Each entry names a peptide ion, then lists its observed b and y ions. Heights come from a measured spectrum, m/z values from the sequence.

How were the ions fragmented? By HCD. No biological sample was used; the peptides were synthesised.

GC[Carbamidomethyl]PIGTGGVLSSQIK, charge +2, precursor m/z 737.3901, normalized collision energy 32
147.113(8) <y1> | 218.059(36) <b2> | 260.197(6) <y2> | 315.112(9) <b3> | 388.255(2) <y3>
428.196(6) <b4> | 475.287(9) <y4> | 485.218(3) <b5> | 562.320(18) <y5> | 580.338(3) <y12^2>
586.265(2) <b6> | 628.864(91) <y13^2> | 675.404(17) <y6> | 774.472(4) <y7> | 831.493(11) <y8>
888.515(30) <y9> | 989.563(17) <y10> | 1046.584(100) <y11> | 1159.668(11) <y12> | 1256.721(33) <y13>

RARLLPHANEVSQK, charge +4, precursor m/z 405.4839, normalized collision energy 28
147.113(18) <y1> | 192.627(4) <b3^2> | 275.171(4) <y2> | 282.180(50) <b7^3> | 305.711(9) <b5^2>
305.859(12) <b8^3> | 343.874(39) <b9^3> | 354.237(34) <b6^2> | 362.203(29) <y3> | 386.888(77) <b10^3>
388.201(4) <y7^2> | 419.911(11) <b11^3> | 422.767(100) <b7^2> | 448.921(14) <b12^3> | 458.285(12) <b8^2>
461.272(18) <y4> | 505.257(2) <y9^2> | 515.307(14) <b9^2> | 579.828(52) <b10^2> | 590.314(11) <y5>
629.362(12) <b11^2> | 672.878(9) <b12^2> | 704.357(14) <y6> | 775.394(5) <y7>

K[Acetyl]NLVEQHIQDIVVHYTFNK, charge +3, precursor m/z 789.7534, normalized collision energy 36
147.113(39) <y1> | 249.158(5) <b4^2> | 261.156(31) <y2> | 285.156(100) <b2> | 398.240(54) <b3>
405.201(6) <y6^2> | 408.224(17) <y3> | 446.238(4) <b7^2> | 497.308(6) <b4> | 509.272(34) <y4>
624.323(7) <b10^2> | 672.335(34) <y5> | 807.425(7) <y13^2> | 809.394(36) <y6> | 891.468(8) <b7>
908.462(17) <y7> | 1007.531(13) <y8> | 1120.615(6) <y9> | 1235.642(7) <y10> | 1247.638(7) <b10>
1363.700(13) <y11> | 1476.785(6) <y12>

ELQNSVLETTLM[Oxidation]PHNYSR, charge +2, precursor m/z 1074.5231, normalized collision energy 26
539.257(11) <y4> | 671.336(11) <b6> | 773.369(100) <y6> | 920.404(33) <y7> | 953.460(11) <y16^2>
1033.488(33) <y8> | 1134.536(11) <y9> | 1235.584(22) <y10> | 1364.626(22) <y11> | 1477.710(22) <y12>

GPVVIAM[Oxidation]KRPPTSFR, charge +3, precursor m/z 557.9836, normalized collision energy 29
155.081(39) <b2> | 175.119(3) <y1> | 254.150(34) <b3> | 352.690(1) <y6^2> | 353.218(15) <b4>
430.741(3) <y7^2> | 466.302(3) <b5> | 484.789(6) <b9^2> | 494.788(4) <y8^2> | 568.306(9) <y9^2>
603.824(51) <y10^2> | 660.366(98) <y11^2> | 704.373(8) <y6> | 709.900(100) <y12^2> | 759.435(40) <y13^2>

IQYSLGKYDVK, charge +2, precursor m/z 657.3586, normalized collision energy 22
147.113(16) <y1> | 242.150(72) <b2> | 246.181(100) <y2> | 361.208(3) <y3> | 405.213(11) <b3>
492.245(5) <b4> | 524.271(5) <y4> | 534.772(2) <b9^2> | 536.787(24) <y9^2> | 600.817(30) <y10^2>
605.329(4) <b5> | 662.351(2) <b6> | 709.388(22) <y6> | 790.446(2) <b7> | 822.472(8) <y7>
909.504(21) <y8> | 953.509(2) <b8> | 1068.536(59) <b9> | 1072.567(64) <y9> | 1167.604(10) <b10>

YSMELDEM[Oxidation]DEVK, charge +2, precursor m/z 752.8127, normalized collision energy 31
147.113(17) <y1> | 246.181(16) <y2> | 251.103(58) <b2> | 375.224(11) <y3> | 382.143(8) <b3>
490.251(17) <y4> | 497.724(3) <y8^2> | 511.186(19) <b4> | 624.270(1) <b5> | 627.765(6) <y10^2>
637.286(21) <y5> | 739.297(1) <b6> | 766.329(38) <y6> | 881.356(96) <y7> | 994.440(100) <y8>
1123.482(64) <y9> | 1254.523(36) <y10> | 1341.555(27) <y11>

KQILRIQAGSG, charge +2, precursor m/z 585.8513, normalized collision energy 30
163.071(15) <y2> | 220.093(6) <y3> | 257.161(11) <b2> | 291.130(8) <y4> | 370.245(11) <b3>
419.188(6) <y5> | 440.790(13) <b7^2> | 476.309(20) <b8^2> | 504.819(20) <b9^2> | 548.335(25) <b10^2>
639.430(6) <b5> | 688.374(16) <y7> | 752.514(10) <b6> | 801.458(40) <y8> | 880.573(18) <b7>
914.542(100) <y9> | 951.610(4) <b8> | 1008.631(5) <b9> | 1042.600(82) <y10>

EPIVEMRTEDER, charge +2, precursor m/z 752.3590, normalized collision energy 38
175.119(28) <y1> | 227.103(4) <b2> | 304.162(100) <y2> | 419.188(3) <y3> | 439.255(2) <b4>
468.714(3) <y7^2> | 649.279(4) <y5> | 687.838(11) <y11^2> | 1085.530(2) <b9> | 1200.557(19) <b10>

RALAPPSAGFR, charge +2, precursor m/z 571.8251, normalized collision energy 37
175.119(94) <y1> | 228.146(10) <b2> | 255.163(12) <b5^2> | 303.690(3) <b6^2> | 317.669(6) <y6^2>
322.187(3) <y2> | 341.230(14) <b3> | 347.206(2) <b7^2> | 366.195(35) <y7^2> | 379.209(7) <y3>
382.724(2) <b8^2> | 401.714(2) <y8^2> | 411.235(6) <b9^2> | 412.267(78) <b4> | 450.246(9) <y4>
509.319(9) <b5> | 537.278(6) <y5> | 634.331(27) <y6> | 693.404(25) <b7> | 731.383(100) <y7>
764.441(17) <b8> | 802.421(37) <y8> | 821.463(52) <b9> | 915.505(38) <y9> | 968.531(21) <b10>
986.542(66) <y10>

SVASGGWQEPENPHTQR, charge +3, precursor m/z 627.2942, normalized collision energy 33
175.119(11) <y1> | 187.108(90) <b2> | 258.145(25) <b3> | 271.146(3) <y4^2> | 303.178(11) <y2>
319.672(7) <y5^2> | 345.177(4) <b4> | 376.694(5) <y6^2> | 404.225(22) <y3> | 441.215(6) <y7^2>
489.741(49) <y8^2> | 541.284(8) <y4> | 554.263(8) <y9^2> | 618.292(10) <y10^2> | 638.337(62) <y5>
711.331(6) <y11^2> | 739.842(5) <y12^2> | 752.380(19) <y6> | 768.353(11) <y13^2> | 811.869(12) <y14^2>
847.388(15) <y15^2> | 881.422(5) <y7> | 978.475(100) <y8> | 1107.518(25) <y9> | 1235.576(10) <y10>

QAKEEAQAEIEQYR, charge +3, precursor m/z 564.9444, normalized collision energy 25
175.119(8) <y1> | 200.103(7) <b2> | 298.145(2) <y4^2> | 329.164(4) <b6^2> | 338.182(16) <y2>
354.687(15) <y5^2> | 393.193(21) <b7^2> | 419.209(2) <y6^2> | 428.712(19) <b8^2> | 454.727(6) <y7^2>
466.241(33) <y3> | 493.233(30) <b9^2> | 518.757(3) <y8^2> | 549.775(4) <b10^2> | 586.283(6) <b5>
595.283(100) <y4> | 614.296(3) <b11^2> | 657.320(20) <b6> | 678.326(1) <b12^2> | 708.367(92) <y5>
747.365(6) <y12^2> | 782.884(4) <y13^2> | 785.379(9) <b7> | 837.410(56) <y6> | 856.416(7) <b8>
908.447(59) <y7> | 985.458(14) <b9> | 1036.506(2) <y8>

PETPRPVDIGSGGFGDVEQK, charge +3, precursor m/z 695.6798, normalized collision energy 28
147.113(15) <y1> | 227.103(71) <b2> | 275.171(28) <y2> | 328.150(34) <b3> | 389.216(3) <b7^2>
404.214(17) <y3> | 411.703(12) <y7^2> | 440.214(2) <y8^2> | 446.730(66) <b8^2> | 468.725(6) <y9^2>
503.282(54) <y4> | 512.241(3) <y10^2> | 531.783(25) <b10^2> | 540.751(6) <y11^2> | 575.299(15) <b11^2>
581.304(6) <b5> | 597.293(3) <y12^2> | 603.809(14) <b12^2> | 618.309(17) <y5> | 632.320(25) <b13^2>
675.331(85) <y6> | 705.854(5) <b14^2> | 734.365(3) <b15^2> | 777.425(11) <b7> | 791.878(18) <b16^2>
822.399(26) <y7> | 841.413(3) <b17^2> | 879.421(100) <y8> | 892.452(66) <b8> | 905.934(8) <b18^2>
929.968(88) <y18^2> | 936.442(55) <y9> | 969.963(3) <b19^2> | 994.490(37) <y19^2> | 1005.536(25) <b9>
1023.474(26) <y10> | 1062.558(28) <b10> | 1080.496(45) <y11> | 1149.590(11) <b11> | 1193.580(8) <y12>
1206.611(3) <b12> | 1263.633(11) <b13>

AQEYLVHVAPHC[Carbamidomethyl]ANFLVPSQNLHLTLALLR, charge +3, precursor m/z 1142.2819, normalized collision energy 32
175.119(10) <y1> | 200.103(9) <b2> | 288.203(4) <y2> | 329.146(12) <b3> | 401.287(4) <y3>
472.324(6) <y4> | 492.209(6) <b4> | 585.408(3) <y5> | 605.293(10) <b5> | 623.322(3) <b11^2>
686.456(8) <y6> | 689.912(3) <y12^2> | 703.338(7) <b12^2> | 704.361(8) <b6> | 738.438(37) <y13^2>
787.972(7) <y14^2> | 795.878(29) <b14^2> | 799.540(9) <y7> | 841.420(17) <b7> | 869.412(58) <b15^2>
925.954(29) <b16^2> | 936.599(14) <y8> | 940.489(23) <b8> | 975.488(14) <b17^2> | 1011.526(24) <b9>
1049.683(4) <y9> | 1163.726(8) <y10> | 1207.660(8) <y21^2> | 1245.637(7) <b11> | 1361.242(9) <y24^2>
1378.817(5) <y12> | 1475.869(100) <y13> | 1548.850(3) <y27^2> | 1574.938(13) <y14> | 1688.022(6) <y15>
1850.901(3) <b16> | 1949.969(7) <b17>